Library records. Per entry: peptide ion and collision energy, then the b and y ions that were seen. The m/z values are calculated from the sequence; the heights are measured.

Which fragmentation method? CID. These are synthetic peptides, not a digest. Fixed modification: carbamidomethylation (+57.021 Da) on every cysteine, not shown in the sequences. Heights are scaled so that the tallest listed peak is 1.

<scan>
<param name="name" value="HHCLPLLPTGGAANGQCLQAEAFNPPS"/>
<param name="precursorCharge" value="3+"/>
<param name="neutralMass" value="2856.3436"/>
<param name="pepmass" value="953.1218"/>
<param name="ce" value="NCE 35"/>
<mass_to_charge>275.125 300.155 379.692 414.198 435.156 436.234 484.760 535.284 548.240 561.267 563.795 627.824 632.304 645.293 663.343 720.364 748.875 758.377 761.346 812.904 832.384 871.461 892.920 960.442 968.513 1013.491 1069.561 1073.526 1113.531 1126.583 1183.604 1233.557 1325.678 1328.131 1360.650 1361.615 1418.637 1439.721 1532.680 1603.717 1624.801 1731.776 1784.832 1788.797 1889.845 1897.916</mass_to_charge>
<i>0.01 1.00 0.02 0.22 0.02 0.05 0.01 0.03 0.10 0.05 0.02 0.12 0.07 0.03 0.10 0.17 0.09 0.21 0.05 0.17 0.11 0.65 0.25 0.01 0.01 0.26 0.03 0.04 0.46 0.03 0.02 0.08 0.01 0.45 0.01 0.02 0.06 0.01 0.03 0.03 0.01 0.01 0.02 0.01 0.01 0.01</i>
<assignment>"b2+" "y3+" "b6++" "y4+" "b3+" "b7++" "b8++" "b9++" "b4+" "y5+" "b10++" "b12++" "y6+" "b5+" "b13++" "b14++" "b15++" "b6+" "y7+" "b16++" "y8+" "b7+" "b17++" "y9+" "b8+" "b19++" "b9+" "y10+" "b21++" "b10+" "b11+" "y11+" "b13+" "b25++" "y26++" "y12+" "y13+" "b14+" "y14+" "y15+" "b16+" "y17+" "b17+" "y18+" "y19+" "b18+"</assignment>
</scan>

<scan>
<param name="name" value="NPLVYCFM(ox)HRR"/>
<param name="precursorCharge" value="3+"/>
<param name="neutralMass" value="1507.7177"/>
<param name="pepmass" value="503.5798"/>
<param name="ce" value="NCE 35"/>
<mass_to_charge>166.114 175.119 212.103 234.643 308.161 325.187 381.695 424.255 461.710 543.242 587.319 592.776 615.314 649.318 667.810 697.845 747.349 762.383 894.418 922.413 1041.453</mass_to_charge>
<i>0.01 0.04 0.07 0.01 0.14 0.14 0.04 0.08 0.08 1.00 0.03 0.76 0.04 0.60 0.03 0.06 0.01 0.01 0.01 0.01 0.01</i>
<assignment>"y2++" "y1+" "b2+" "y3++" "y4++" "b3+" "y5++" "b4+" "y6++" "y7++" "b5+" "y8++" "y4+" "y9++" "b10++" "y10++" "b6+" "y5+" "b7+" "y6+" "b8+"</assignment>
</scan>

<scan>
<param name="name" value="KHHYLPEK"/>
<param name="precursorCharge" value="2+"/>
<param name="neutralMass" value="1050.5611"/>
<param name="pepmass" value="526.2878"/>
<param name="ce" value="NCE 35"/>
<mass_to_charge>266.161 276.155 325.181 340.187 373.208 403.220 453.235 462.240 486.292 566.283 649.356 679.367 776.420 786.414 905.463 923.473</mass_to_charge>
<i>0.01 0.03 0.01 0.02 0.09 0.03 0.03 0.08 0.14 0.01 0.02 1.00 0.05 0.01 0.40 0.09</i>
<assignment>"b2+" "y2+" "y5++" "b5++" "y3+" "b3+" "b7++" "y7++" "y4+" "b4+" "y5+" "b5+" "b6+" "y6+" "b7+" "y7+"</assignment>
</scan>

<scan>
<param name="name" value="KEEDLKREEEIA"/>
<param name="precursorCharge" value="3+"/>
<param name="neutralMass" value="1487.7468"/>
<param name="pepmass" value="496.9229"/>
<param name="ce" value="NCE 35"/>
<mass_to_charge>194.097 203.139 258.145 308.153 332.182 372.200 387.187 437.735 450.251 494.277 502.214 514.772 551.791 579.293 590.267 615.298 616.312 643.815 680.833 700.357 743.393 746.368 874.463 899.495 987.547 1028.537 1286.622</mass_to_charge>
<i>0.01 0.05 0.01 0.01 0.01 0.01 0.02 0.03 0.35 0.01 0.18 0.04 0.02 0.09 0.01 0.03 0.07 0.83 0.41 1.00 0.01 0.04 0.01 0.01 0.01 0.01 0.01</i>
<assignment>"b3++" "y2+" "b2+" "b5++" "y3+" "b6++" "b3+" "y7++" "b7++" "y8++" "b4+" "b8++" "y9++" "b9++" "y5+" "b5+" "y10++" "b10++" "y11++" "b11++" "b6+" "y6+" "y7+" "b7+" "y8+" "b8+" "b10+"</assignment>
</scan>

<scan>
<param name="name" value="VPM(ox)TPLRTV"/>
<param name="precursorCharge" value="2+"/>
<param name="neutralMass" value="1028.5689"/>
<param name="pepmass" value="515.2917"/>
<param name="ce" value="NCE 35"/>
<mass_to_charge>197.128 219.134 293.190 344.164 375.235 406.228 417.231 445.212 456.752 465.758 488.319 542.264 585.372 655.348 686.420 811.449 833.455 912.497 930.508</mass_to_charge>
<i>0.02 0.01 0.01 0.01 0.01 0.03 0.04 0.05 0.15 1.00 0.01 0.01 0.18 0.01 0.10 0.01 0.09 0.01 0.01</i>
<assignment>"b2+" "y2+" "y5++" "b3+" "y3+" "b7++" "y7++" "b4+" "b8++" "y8++" "y4+" "b5+" "y5+" "b6+" "y6+" "b7+" "y7+" "b8+" "y8+"</assignment>
</scan>

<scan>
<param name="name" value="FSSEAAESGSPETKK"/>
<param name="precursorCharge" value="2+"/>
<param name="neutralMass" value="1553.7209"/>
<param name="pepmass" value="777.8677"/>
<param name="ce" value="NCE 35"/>
<mass_to_charge>235.108 275.208 322.140 376.255 417.222 451.182 481.743 505.298 517.262 522.219 552.780 593.257 602.351 617.302 660.818 689.383 704.334 704.815 722.299 746.404 809.331 833.436 866.353 953.385 962.479 1033.516 1050.438 1104.553 1179.480 1233.596 1280.528 1320.628 1407.660 1408.623</mass_to_charge>
<i>0.02 0.03 0.01 0.15 0.02 0.04 0.01 0.02 0.04 0.06 0.09 0.05 0.49 0.11 0.55 0.18 0.32 0.32 0.09 0.54 0.05 1.00 0.03 0.11 0.67 0.81 0.01 0.42 0.09 0.06 0.04 0.06 0.01 0.06</i>
<assignment>"b2+" "y2+" "b3+" "y3+" "y8++" "b4+" "y9++" "y4+" "y10++" "b5+" "y11++" "b6+" "y5+" "y12++" "y13++" "y6+" "y14++" "b14++" "b7+" "y7+" "b8+" "y8+" "b9+" "b10+" "y9+" "y10+" "b11+" "y11+" "b12+" "y12+" "b13+" "y13+" "y14+" "b14+"</assignment>
</scan>

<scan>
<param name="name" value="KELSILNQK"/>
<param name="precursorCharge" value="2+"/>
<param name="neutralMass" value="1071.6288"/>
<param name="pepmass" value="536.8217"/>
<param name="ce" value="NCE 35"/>
<mass_to_charge>258.145 275.171 286.176 308.195 342.718 351.711 371.229 389.214 399.740 408.253 458.261 463.769 472.774 502.298 571.345 615.382 684.429 702.414 798.472 815.499 926.531 944.541</mass_to_charge>
<i>0.09 0.04 0.01 0.01 0.01 0.01 0.12 0.22 0.01 0.01 0.03 0.01 0.01 0.27 0.14 0.13 0.17 0.41 0.10 0.81 0.16 1.00</i>
<assignment>"b2+" "y2+" "b5++" "y5++" "b6++" "y6++" "b3+" "y3+" "b7++" "y7++" "b4+" "b8++" "y8++" "y4+" "b5+" "y5+" "b6+" "y6+" "b7+" "y7+" "b8+" "y8+"</assignment>
</scan>

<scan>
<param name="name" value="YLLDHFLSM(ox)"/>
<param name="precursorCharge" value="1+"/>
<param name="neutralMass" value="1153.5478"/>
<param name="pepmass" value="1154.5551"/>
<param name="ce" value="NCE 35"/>
<mass_to_charge>366.169 390.239 505.266 513.238 642.325 650.297 765.324 789.393 878.408 902.477 989.509 991.492</mass_to_charge>
<i>0.02 0.01 0.01 0.09 0.23 0.18 0.10 0.90 0.10 1.00 0.61 0.02</i>
<assignment>"y3+" "b3+" "b4+" "y4+" "b5+" "y5+" "y6+" "b6+" "y7+" "b7+" "b8+" "y8+"</assignment>
</scan>

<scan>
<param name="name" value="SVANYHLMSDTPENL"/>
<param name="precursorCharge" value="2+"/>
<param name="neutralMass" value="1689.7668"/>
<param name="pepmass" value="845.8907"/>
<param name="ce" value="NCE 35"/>
<mass_to_charge>246.145 258.145 372.188 375.187 393.201 472.240 502.237 535.251 573.288 610.274 660.300 672.310 688.315 717.322 723.322 752.840 775.347 780.343 785.394 802.375 906.387 916.435 1003.467 1019.471 1118.494 1156.530 1219.541 1316.594 1319.594 1433.637 1445.637 1504.674 1559.679</mass_to_charge>
<i>0.02 0.01 0.02 0.02 0.01 0.61 0.01 0.02 0.23 0.01 0.02 0.06 0.05 0.06 0.08 0.13 0.25 0.56 0.10 0.04 0.06 0.38 0.10 0.03 0.31 0.04 1.00 0.01 0.03 0.02 0.12 0.01 0.01</i>
<assignment>"y2+" "b3+" "b4+" "y3+" "b7++" "y4+" "b9++" "b5+" "y5+" "b11++" "y11++" "b6+" "y6+" "y12++" "b13++" "y13++" "y7+" "b14++" "b7+" "y14++" "y8+" "b8+" "b9+" "y9+" "b10+" "y10+" "b11+" "b12+" "y11+" "y12+" "b13+" "y13+" "b14+"</assignment>
</scan>